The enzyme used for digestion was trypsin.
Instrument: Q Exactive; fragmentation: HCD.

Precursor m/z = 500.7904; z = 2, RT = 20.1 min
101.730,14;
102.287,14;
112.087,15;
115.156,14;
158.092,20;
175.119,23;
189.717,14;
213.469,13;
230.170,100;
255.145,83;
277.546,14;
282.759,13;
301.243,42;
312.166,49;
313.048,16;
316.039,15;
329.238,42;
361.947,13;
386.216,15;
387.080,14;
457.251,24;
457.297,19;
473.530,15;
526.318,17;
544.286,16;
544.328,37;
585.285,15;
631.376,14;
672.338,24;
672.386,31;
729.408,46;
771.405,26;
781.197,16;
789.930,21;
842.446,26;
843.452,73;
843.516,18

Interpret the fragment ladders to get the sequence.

Precursor record: m/z 500.7904 | charge 2+ | neutral mass 999.566 Da.

y-ion ladder, read starting at the C-terminus, from H2O plus a proton (19.018):
y1 175.119: +156.101 = R
y(n) 386.216: +211.097 = maybe N + P; order not shown
y(n) 457.251: +71.035 = A
y(n) 544.286: +87.035 = S
y(n) 672.338: +128.052 = Q
Subtract the last y ion from the whole peptide (MH+): 328.24 = V with the terminal +229.16

b series (read from the N-terminus; start 1.007, a proton):
b1 329.238: +328.231 = V with the terminal +229.16
b2 457.297: +128.059 = Q
b3 544.328: +87.031 = S
b(n) 672.386: +128.058 = maybe Q, or A + G; order not shown
b(n) 729.408: +57.022 = G
Delta mass, final b ion to full peptide (MH+ minus water): 253.15 = maybe P + R; order not shown

Across the two ladders, b 672.386 to the complement of y 386.216: 57.02 = G
Across the two ladders, b 729.408 to the complement of y 175.119: 97.05 = P

The assignment is (+229.16)-VQSAGGPR, and calculation gives its mass as 999.566 Da.

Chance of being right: 99%
Peaks accounted for: 112.087 = immonium R-NH3; 158.092 = y1-NH3; 175.119 = y1; 230.170 = whole tag; 255.145 = y2-NH3; 301.243 = a1; 312.166 = y3-NH3; 329.238 = b1; 386.216 = y4; 457.251 = y5; 457.297 = b2; 526.318 = b3-H2O; 544.286 = y6; 544.328 = b3; 672.338 = y7; 672.386 = b5; 729.408 = b6